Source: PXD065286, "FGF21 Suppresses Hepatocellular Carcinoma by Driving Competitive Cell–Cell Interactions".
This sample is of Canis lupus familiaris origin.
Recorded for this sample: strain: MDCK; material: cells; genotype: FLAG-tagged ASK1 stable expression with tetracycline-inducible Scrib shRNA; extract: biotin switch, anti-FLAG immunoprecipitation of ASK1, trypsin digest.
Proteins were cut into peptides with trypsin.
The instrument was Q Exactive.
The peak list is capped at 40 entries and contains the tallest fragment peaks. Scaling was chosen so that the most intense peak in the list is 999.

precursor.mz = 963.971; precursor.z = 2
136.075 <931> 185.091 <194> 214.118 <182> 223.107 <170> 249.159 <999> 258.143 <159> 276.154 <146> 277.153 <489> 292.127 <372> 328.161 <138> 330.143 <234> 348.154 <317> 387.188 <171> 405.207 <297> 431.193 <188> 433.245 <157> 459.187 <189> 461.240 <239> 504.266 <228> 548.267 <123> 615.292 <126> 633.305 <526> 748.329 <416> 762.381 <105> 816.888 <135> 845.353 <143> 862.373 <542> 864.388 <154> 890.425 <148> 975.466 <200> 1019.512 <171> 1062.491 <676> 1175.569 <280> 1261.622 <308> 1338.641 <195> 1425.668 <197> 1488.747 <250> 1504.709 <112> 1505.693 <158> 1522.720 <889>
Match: IYQPSYLSINN[Deamidated]EVEEK
Confidence in the match: near certain
Modified residues: deamidation on N11
Molecular formula: C86H131N19O31
Calculated monoisotopic mass: 1925.9258 Da
Bonds covered: 13 of 15
Source protein: mitogen-activated protein kinase kinase kinase (MAP3K5, A0A8C0M897)
Protein positions: 561-576
Organism: Canis lupus
Residues the ladder does not order: I1-Y2, E15-K16
Fragment annotation:
136.075 <931>(Imm-Y) 185.091 <194>(int PS) 214.118 <182>(none) 223.107 <170>(none) 249.159 <999>(a2) 258.143 <159>(y2-18) 276.154 <146>(y2) 277.153 <489>(b2) 292.127 <372>(int YQ) 328.161 <138>(none) 330.143 <234>(int PSY-18) 348.154 <317>(int PSY) 387.188 <171>(y3-18) 405.207 <297>(b3) 431.193 <188>(none) 433.245 <157>(none) 459.187 <189>(none) 461.240 <239>(int PSYL) 504.266 <228>(y4) 548.267 <123>(int PSYLS) 615.292 <126>(y5-18) 633.305 <526>(y5) 748.329 <416>(y6) 762.381 <105>(none) 816.888 <135>(y14-18^2+) 845.353 <143>(y7-17) 862.373 <542>(y7) 864.388 <154>(none) 890.425 <148>(none) 975.466 <200>(y8) 1019.512 <171>(none) 1062.491 <676>(y9) 1175.569 <280>(y10) 1261.622 <308>(none) 1338.641 <195>(y11) 1425.668 <197>(y12) 1488.747 <250>(none) 1504.709 <112>(b13-18) 1505.693 <158>(b13-17) 1522.720 <889>(b13)